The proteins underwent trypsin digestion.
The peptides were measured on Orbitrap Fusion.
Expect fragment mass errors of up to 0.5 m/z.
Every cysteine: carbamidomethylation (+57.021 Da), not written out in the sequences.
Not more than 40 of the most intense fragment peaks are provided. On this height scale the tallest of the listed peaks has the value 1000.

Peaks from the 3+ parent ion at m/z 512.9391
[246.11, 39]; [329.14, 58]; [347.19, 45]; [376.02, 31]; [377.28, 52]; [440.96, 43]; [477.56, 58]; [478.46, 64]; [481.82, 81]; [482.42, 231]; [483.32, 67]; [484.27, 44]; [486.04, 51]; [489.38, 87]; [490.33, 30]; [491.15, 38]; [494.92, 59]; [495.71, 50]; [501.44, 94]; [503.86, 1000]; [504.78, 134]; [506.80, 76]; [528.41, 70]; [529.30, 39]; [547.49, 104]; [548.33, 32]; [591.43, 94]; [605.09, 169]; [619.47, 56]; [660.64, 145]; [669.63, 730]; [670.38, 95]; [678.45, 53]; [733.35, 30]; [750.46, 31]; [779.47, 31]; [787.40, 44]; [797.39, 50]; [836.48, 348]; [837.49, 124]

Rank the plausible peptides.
{"AKEDMIVMHPLPR": 0.99}

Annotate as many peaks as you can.
669.63  y11++
482.42  y4
605.09  y10++
660.64  y11-H2O++
547.49  y9++
670.38  b6-H2O
489.38  y12+++
481.82  y8++
528.41  b9++
483.32  y4 isotope
329.14  b3
619.47  y5
787.40  b7
376.02  y6++
750.46  y6

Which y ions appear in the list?
y4, y5, y6, y8, y9, y10, y11 and y12.

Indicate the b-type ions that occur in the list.
b3, b7 and b9.

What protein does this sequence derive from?
Aspartate carbamoyltransferase (pyrB, A0AAC9W2I9), residues 255 to 267.